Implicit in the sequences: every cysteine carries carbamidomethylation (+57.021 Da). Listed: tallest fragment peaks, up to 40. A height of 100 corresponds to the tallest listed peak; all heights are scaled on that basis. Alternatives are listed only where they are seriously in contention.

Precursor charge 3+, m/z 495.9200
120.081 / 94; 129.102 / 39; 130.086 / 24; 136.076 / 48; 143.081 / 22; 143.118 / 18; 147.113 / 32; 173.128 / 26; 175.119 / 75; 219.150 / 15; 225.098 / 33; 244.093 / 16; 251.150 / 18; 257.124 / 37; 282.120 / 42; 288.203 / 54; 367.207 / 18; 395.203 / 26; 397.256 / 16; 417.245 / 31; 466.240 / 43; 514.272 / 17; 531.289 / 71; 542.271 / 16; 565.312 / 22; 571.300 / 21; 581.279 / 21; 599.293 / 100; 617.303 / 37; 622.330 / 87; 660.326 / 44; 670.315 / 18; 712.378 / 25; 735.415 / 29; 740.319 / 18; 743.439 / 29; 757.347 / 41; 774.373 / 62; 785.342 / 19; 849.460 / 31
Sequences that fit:
1. SHGLFGLNENQ(+0.98)LR, probability 0.95
Modifications: deamidation on Q11; Calculated monoisotopic mass: 1484.7372 Da; Precursor mass error: +0.7 ppm; Share of listed intensity explained: 61%; Backbone bonds with an ion: 11 of 12; Source protein: Zinc finger CCCH-type antiviral protein 1-like (ZC3HAV1L, Q96H79); Neutral mass: 1484.738 Da
Ion assignments:
| m/z | ion |
|---|---|
| 120.081 | imm F |
| 175.119 | y1 |
| 225.098 | b2 |
| 244.093 | internal NE |
| 282.120 | b3 |
| 288.203 | y2 |
| 367.207 | a4 |
| 395.203 | b4 |
| 417.245 | y3 |
| 531.289 | y4 |
| 542.271 | b5 |
| 571.300 | a6 |
| 581.279 | b6-H2O |
| 599.293 | b6 |
| 622.330 | y11-H2O^2 |
| 660.326 | y5 |
| 712.378 | b7 |
| 757.347 | y6-NH3 |
| 774.373 | y6 |

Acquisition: The sample was prepared from Homo sapiens. Cleavage enzyme: trypsin. Peptide fragmentation: HCD.